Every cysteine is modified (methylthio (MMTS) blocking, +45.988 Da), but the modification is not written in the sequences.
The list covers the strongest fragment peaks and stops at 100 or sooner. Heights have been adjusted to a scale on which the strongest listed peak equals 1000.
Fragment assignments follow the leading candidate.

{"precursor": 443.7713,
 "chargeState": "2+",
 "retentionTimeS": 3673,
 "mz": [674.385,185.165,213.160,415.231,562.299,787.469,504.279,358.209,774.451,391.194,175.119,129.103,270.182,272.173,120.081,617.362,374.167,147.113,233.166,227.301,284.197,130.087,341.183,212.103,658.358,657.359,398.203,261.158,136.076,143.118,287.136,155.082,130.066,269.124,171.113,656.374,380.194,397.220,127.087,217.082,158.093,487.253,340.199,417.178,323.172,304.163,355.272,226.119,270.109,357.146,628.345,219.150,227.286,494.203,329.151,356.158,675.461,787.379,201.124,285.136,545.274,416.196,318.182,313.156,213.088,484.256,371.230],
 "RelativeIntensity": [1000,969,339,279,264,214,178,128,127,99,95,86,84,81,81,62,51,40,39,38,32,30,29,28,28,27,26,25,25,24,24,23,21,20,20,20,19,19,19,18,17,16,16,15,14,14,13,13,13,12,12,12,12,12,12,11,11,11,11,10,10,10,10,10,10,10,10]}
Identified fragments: 175.119 = y1 +R | 304.163 = y2 +E | 391.194 = y3 +S | 504.279 = y4 +I | 617.362 = y5 +L | 674.385 = y6 +G | 787.469 = y7 +L | 213.160 = b2 +VL | 270.182 = b3 +G | 158.093 = y1-NH3 | 287.136 = y2-NH3 | 374.167 = y3-NH3 | 487.253 = y4-NH3 | 656.374 = y6-H2O | 657.359 = y6-NH3 | 185.165 = a2 | 143.118 = LG-CO internal | 171.113 = LG internal | 201.124 = IS internal | 217.082 = SE internal | 284.197 = LGL internal | 371.230 = GLIS internal
Candidates:
1. VLGLISER 99%
Monoisotopic mass: 885.5284 Da
Intensity explained: 66%
Neutral mass: 885.528 Da

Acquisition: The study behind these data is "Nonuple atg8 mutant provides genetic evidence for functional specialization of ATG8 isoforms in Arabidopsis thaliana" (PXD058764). In terms of species, the sample is from Arabidopsis thaliana. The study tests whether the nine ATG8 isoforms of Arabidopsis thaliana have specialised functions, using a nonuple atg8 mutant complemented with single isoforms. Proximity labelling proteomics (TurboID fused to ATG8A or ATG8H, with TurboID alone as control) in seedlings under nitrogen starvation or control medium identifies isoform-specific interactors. enzyme=trypsin. Mass spectrometer Orbitrap Exploris 480, fragmentation HCD.